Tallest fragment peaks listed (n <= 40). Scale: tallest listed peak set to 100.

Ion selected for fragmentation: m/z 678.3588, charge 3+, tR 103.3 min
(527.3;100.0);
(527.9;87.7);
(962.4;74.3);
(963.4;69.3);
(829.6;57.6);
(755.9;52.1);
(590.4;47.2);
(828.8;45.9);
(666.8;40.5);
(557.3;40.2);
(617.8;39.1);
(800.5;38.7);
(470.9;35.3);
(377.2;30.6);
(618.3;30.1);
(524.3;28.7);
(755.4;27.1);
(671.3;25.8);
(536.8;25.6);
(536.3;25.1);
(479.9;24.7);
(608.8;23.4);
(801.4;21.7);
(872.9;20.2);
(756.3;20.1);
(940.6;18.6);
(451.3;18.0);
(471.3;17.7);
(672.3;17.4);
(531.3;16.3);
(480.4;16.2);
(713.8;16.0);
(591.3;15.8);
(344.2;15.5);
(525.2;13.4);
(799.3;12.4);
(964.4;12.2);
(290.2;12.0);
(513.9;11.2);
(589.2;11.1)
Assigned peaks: y2 +DR = 290.2, y3 +S = 377.2, y4 +F = 524.3, y5 +F = 671.3, y6 +Q = 799.3, y7 +Y = 962.4, y9 2+ +TL = 589.2, y14 2+ = 829.6, b3 +[TMTpro]-ADV = 590.4, b5 +PI = 800.5, b7 2+ +GT = 479.9, b8 2+ +L = 536.8, b9 2+ +Y = 618.3, b11 2+ +QF = 755.9, b12 2+ +F = 828.8, b13 2+ +S = 872.9, b7-H2O = 940.6, b7-H2O 2+ = 470.9, b8-H2O 2+ = 527.3, y4 isotope = 525.2, b3 isotope = 591.3, b5 isotope = 801.4
Likeliest peptide: [TMTpro]-ADVPIGTLYQFFSDR (confidence 99%)
PTMs: a TMTpro tag on the N-terminus
Precursor mass error: -2.2 ppm
Precursor neutral mass: 2032.055 Da

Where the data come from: The sample was sourced from Streptomyces formicae. Sample conditions: material: whole-cell biomass; medium: SFM agar; time: 5 days growth. The digestion used trypsin. Instrument and fragmentation method: Orbitrap Eclipse, CID. Fragment masses are of low resolution, good to about 0.5 m/z.